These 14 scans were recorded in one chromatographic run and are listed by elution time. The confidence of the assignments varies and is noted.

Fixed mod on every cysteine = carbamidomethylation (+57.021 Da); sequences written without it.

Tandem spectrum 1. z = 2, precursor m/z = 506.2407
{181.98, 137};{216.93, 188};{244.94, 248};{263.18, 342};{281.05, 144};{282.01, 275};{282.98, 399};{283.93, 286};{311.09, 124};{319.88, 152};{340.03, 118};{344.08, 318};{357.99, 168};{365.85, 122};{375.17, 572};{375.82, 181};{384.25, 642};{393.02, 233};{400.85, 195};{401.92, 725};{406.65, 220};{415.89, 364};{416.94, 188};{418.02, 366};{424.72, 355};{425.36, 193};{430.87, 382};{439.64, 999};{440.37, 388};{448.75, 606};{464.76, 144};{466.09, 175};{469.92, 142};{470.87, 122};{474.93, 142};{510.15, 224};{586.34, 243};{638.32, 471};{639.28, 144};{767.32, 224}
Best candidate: DEEKRATY, very high
Bond coverage: 6 of 7; Neutral mass: 1010.467 Da
Peak labels: 181.98 y1; 282.98 y2; 510.15 y4; 638.32 y5; 319.88 y5^2+; 767.32 y6; 384.25 y6^2+; 448.75 y7^2+; 244.94 b2; 216.93 a2; 639.28 y5 13C

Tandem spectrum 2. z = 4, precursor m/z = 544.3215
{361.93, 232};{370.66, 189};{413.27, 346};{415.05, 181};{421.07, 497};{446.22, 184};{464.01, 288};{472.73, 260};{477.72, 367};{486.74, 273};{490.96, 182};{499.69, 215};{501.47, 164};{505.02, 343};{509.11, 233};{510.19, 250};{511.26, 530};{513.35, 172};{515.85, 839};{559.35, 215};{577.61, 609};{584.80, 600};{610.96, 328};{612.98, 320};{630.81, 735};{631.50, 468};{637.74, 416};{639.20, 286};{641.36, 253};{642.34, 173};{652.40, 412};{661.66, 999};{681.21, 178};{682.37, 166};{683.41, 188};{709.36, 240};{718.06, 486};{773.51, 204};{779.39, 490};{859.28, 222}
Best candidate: DIRAGKVITAYEVAKLGKNK, high
Bond coverage: 6 of 19; Neutral mass: 2173.257 Da
Peak labels: 446.22 y4; 559.35 y5; 610.96 y11^2+; 661.66 y12^2+; 718.06 y13^2+; 641.36 b6; 477.72 b9^2+; 513.35 b5 or b10^2+

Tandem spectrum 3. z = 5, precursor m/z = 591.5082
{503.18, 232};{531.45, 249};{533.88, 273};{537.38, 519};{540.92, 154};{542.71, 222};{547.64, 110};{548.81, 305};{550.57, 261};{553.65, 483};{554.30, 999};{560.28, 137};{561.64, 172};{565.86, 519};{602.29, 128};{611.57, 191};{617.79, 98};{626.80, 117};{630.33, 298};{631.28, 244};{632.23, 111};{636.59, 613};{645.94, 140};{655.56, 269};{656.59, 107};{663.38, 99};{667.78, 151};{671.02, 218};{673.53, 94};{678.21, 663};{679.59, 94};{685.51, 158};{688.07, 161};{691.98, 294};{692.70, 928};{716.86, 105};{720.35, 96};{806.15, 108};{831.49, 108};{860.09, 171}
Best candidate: DATKCTELKPDWAKGWSRKGAALHGLG, high
Bond coverage: 3 of 26; Neutral mass: 2952.505 Da
Peak labels: 655.56 y13^2+; 565.86 y16^3+; 636.59 y18^3+

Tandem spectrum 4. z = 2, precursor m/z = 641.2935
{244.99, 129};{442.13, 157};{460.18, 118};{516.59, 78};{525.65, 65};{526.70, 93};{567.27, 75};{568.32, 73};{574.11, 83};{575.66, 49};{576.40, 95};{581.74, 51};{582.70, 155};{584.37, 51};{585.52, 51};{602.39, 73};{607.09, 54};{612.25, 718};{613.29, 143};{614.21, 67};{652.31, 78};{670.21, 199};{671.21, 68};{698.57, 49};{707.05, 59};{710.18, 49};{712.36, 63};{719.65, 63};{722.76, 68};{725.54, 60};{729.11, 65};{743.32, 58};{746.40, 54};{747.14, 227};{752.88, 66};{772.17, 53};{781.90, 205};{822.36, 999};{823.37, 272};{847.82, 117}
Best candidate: DESQPIPEVHM, high
Bond coverage: 3 of 10; Neutral mass: 1280.572 Da
Peak labels: 612.25 y5; 822.36 y7; 244.99 b2; 460.18 b4; 670.21 b6; 442.13 b4-H2O; 652.31 b6-H2O; 613.29 y5 13C; 671.21 b6 13C; 823.37 y7 13C

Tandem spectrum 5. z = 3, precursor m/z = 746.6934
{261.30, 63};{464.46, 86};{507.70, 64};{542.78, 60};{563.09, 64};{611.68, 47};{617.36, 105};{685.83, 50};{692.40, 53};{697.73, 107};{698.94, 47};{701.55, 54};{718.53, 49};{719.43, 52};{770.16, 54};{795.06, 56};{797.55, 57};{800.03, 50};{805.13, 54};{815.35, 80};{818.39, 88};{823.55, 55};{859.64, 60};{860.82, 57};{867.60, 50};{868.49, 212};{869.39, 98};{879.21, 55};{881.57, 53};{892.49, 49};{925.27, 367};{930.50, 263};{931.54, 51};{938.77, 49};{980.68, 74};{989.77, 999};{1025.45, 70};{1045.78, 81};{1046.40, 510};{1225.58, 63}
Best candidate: DKSKIEAQLAECM(+15.99)SQLELE, very high
Bond coverage: 9 of 18; Neutral mass: 2237.058 Da
Peak labels: 261.30 y2; 718.53 y6; 1025.45 y8; 1225.58 y10; 701.55 b6; 542.78 b10^2+; 868.49 b15^2+; 925.27 b16^2+; 617.36 b16^3+; 989.77 b17^2+; 1046.40 b18^2+; 697.73 b18^3+; 859.64 b15-H2O^2+; 980.68 b17-H2O^2+

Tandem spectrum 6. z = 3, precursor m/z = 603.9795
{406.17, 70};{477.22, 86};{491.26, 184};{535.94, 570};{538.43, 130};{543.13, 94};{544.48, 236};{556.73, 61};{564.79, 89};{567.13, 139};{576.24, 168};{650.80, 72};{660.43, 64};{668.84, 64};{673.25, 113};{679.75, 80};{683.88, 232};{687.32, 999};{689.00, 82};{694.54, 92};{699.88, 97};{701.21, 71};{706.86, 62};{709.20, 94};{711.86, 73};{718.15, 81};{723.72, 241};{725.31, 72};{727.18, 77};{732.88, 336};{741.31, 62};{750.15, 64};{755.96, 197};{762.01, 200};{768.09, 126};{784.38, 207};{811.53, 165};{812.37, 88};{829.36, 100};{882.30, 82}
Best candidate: DAPAAGEAKAVPEELLQT, high
Bond coverage: 6 of 17; Neutral mass: 1808.917 Da
Peak labels: 829.36 y7; 564.79 y10^2+; 406.17 b9^2+; 882.30 b10; 491.26 b11^2+; 668.84 b14^2+; 725.31 b15^2+

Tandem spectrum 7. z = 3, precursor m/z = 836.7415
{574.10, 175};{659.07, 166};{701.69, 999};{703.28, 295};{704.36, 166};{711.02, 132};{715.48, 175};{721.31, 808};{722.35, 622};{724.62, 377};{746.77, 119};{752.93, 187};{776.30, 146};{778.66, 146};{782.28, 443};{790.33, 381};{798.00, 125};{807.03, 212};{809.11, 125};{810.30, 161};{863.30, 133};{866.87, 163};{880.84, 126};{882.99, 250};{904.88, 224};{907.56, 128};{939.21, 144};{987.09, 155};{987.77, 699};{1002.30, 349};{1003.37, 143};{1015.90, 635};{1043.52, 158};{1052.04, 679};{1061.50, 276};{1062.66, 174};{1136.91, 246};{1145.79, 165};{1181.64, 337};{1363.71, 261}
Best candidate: (+42.01)-AEEKKEELFTSIGNAAQNVSTAE, high
Bond coverage: 8 of 22; Neutral mass: 2507.203 Da
Peak labels: 1061.50 y11; 574.10 b9^2+; 724.62 b12^2+; 752.93 b13^2+; 810.30 b14^2+; 880.84 b16^2+; 1002.30 b18^2+; 701.69 b19^3+; 1145.79 b21^2+; 659.07 b11-H2O^2+; 715.48 b12-H2O^2+; 1062.66 y11 13C

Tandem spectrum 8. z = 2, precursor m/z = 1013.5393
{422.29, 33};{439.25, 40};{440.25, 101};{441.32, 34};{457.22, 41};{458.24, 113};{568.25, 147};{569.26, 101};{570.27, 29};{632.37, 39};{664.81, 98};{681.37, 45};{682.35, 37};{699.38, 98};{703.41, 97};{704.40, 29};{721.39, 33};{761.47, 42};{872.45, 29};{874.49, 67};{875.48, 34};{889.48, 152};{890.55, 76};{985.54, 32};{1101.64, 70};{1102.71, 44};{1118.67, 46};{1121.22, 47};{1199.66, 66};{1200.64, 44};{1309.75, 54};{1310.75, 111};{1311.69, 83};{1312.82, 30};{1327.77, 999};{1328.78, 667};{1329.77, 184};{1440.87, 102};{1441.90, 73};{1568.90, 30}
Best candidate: (+42.01)-SLNTQIPEVLWAQRSNK, high
Bond coverage: 7 of 16; Neutral mass: 2025.064 Da
Peak labels: 632.37 y5; 703.41 y6; 889.48 y7; 1101.64 y9; 1327.77 y11; 664.81 y11^2+; 1440.87 y12; 1568.90 y13; 458.24 b4; 699.38 b6; 872.45 y7-NH3; 985.54 y8-NH3; 1309.75 y11-H2O; 1310.75 y11-NH3; 440.25 b4-H2O; 568.25 b5-H2O; 681.37 b6-H2O; 704.40 y6 13C; 890.55 y7 13C; 1102.71 y9 13C; 1311.69 y11-NH3 13C; 1328.78 y11 13C; 1441.90 y12 13C

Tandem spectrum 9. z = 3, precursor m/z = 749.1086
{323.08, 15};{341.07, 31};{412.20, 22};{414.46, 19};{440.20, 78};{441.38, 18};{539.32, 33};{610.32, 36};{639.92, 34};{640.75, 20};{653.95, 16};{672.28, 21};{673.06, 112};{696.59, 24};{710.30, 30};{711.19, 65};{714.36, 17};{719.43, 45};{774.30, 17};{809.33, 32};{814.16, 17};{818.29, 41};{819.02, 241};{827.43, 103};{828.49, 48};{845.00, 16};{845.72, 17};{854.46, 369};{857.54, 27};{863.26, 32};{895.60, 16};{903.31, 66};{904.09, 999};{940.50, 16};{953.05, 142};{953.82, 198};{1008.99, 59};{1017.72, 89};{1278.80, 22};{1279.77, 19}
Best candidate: DPQVVAPFLPKLLPGLYHIK, high
Bond coverage: 8 of 19; Neutral mass: 2244.304 Da
Peak labels: 827.43 y7; 940.50 y8; 1278.80 y11; 639.92 y11^2+; 696.59 y12^2+; 953.05 y17^2+; 341.07 b3; 440.20 b4; 539.32 b5; 610.32 b6; 854.46 b8; 673.06 y18-NH3^3+; 412.20 a4; 441.38 b4 13C; 828.49 y7 13C; 1279.77 y11 13C

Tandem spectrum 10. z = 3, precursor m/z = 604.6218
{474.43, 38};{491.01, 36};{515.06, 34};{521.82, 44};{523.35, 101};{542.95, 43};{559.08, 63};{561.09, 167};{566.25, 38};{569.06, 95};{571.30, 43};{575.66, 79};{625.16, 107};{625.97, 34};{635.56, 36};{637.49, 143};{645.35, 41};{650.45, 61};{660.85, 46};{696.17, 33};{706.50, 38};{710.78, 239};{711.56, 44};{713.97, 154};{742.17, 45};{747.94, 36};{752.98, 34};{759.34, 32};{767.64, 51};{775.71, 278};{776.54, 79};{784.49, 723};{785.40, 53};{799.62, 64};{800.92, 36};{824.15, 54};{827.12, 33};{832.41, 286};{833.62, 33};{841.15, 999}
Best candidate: DANGNSNQRAFNMFIL, high
Bond coverage: 5 of 15; Neutral mass: 1810.844 Da
Peak labels: 523.35 y4; 637.49 y5; 784.49 y6; 710.78 b13^2+; 841.15 b15^2+; 785.40 y6 13C

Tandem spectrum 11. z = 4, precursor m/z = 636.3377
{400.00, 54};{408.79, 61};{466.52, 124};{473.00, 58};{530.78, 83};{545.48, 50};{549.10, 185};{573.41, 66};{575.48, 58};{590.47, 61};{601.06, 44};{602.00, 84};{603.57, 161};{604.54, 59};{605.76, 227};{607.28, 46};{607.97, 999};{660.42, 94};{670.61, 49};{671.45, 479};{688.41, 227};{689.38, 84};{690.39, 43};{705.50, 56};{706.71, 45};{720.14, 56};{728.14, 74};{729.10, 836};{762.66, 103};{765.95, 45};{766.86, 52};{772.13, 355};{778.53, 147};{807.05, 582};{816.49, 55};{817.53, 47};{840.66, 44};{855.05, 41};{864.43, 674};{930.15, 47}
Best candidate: DFAVGLLVKALLRGWSDHDELST, moderate or FQYYSKLDSSLLPAIKDTVGSPL, very low
The fragments do not clearly separate these candidates.
Neutral mass: 2541.322 Da
Peak labels (best match): 816.49 y7; 466.52 b13^3+; 660.42 b18^3+; 688.41 a7; 864.43 y15^2+ or b16^2+

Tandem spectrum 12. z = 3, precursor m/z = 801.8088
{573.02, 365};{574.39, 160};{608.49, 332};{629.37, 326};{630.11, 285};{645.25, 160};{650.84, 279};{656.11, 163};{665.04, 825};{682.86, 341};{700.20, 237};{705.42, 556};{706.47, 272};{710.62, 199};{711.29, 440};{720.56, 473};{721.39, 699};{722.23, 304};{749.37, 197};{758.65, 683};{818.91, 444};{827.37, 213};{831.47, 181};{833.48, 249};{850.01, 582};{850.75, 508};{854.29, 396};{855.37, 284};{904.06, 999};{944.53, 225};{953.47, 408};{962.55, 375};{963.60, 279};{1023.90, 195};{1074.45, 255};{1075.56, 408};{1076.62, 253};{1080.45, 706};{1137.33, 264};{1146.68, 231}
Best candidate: DGLKSRVVFAALALEQPHILLL, high
Bond coverage: 10 of 21; Neutral mass: 2402.405 Da
Peak labels: 608.49 y5; 705.42 y6; 833.48 y7; 962.55 y8; 1075.56 y9; 1146.68 y10; 573.02 b11^2+; 629.37 b12^2+; 665.04 b13^2+; 721.39 b14^2+; 850.01 b16^2+; 645.25 b18^3+; 1023.90 b19^2+; 682.86 b19^3+; 1080.45 b20^2+; 720.56 b20^3+; 944.53 y8-H2O; 706.47 y6 13C; 963.60 y8 13C; 1076.62 y9 13C

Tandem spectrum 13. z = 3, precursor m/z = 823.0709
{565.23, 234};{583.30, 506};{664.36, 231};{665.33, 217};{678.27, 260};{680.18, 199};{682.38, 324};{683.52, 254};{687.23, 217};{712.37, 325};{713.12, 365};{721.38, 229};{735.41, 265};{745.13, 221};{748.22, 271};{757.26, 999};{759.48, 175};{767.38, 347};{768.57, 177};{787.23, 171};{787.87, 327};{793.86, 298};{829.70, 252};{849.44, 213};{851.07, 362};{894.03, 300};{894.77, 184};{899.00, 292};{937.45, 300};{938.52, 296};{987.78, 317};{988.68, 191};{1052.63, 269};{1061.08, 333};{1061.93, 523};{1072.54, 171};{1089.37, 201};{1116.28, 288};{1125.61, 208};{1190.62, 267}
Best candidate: DGTPLVVFSGQVATSAIGSDAFQEA, high
Bond coverage: 8 of 24; Neutral mass: 2466.191 Da
Peak labels: 565.23 y5; 680.18 y6; 767.38 y7; 937.45 y9; 583.30 b6; 682.38 b7; 851.07 b18^2+; 894.77 b19^2+; 987.78 b21^2+; 1061.08 b22^2+; 664.36 b7-H2O; 721.38 b15-H2O^2+; 1116.28 b23-H2O^2+; 768.57 y7 13C

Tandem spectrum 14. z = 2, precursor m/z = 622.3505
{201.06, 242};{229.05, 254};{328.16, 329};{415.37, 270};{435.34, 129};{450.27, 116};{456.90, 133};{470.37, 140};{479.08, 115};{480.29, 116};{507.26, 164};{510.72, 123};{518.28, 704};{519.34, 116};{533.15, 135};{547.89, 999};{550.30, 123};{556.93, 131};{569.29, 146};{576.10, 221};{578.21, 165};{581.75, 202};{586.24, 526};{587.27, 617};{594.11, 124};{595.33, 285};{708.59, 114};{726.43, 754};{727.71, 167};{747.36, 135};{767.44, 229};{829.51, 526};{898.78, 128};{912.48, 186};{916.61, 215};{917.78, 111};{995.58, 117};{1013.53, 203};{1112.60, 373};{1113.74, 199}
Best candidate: DLVSPLTWTVI, very high
Bond coverage: 7 of 10; Neutral mass: 1242.686 Da
Peak labels: 518.28 y4; 829.51 y7; 916.61 y8; 229.05 b2; 328.16 b3; 415.37 b4; 726.43 b7; 912.48 b8; 1013.53 b9; 1112.60 b10; 995.58 b9-H2O; 201.06 a2; 519.34 y4 13C; 917.78 y8 13C; 1113.74 b10 13C

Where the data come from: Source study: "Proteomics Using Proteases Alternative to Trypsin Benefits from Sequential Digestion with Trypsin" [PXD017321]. Species: Schizosaccharomyces pombe OY26. Experimental condition: strain: oy26; material: whole cell lysate; extract: in-gel digest with AspN. Digest: Asp-N. How were the spectra acquired? On LTQ Orbitrap Elite, using CID. Fragments were measured at unit resolution, so match them within 0.5 m/z.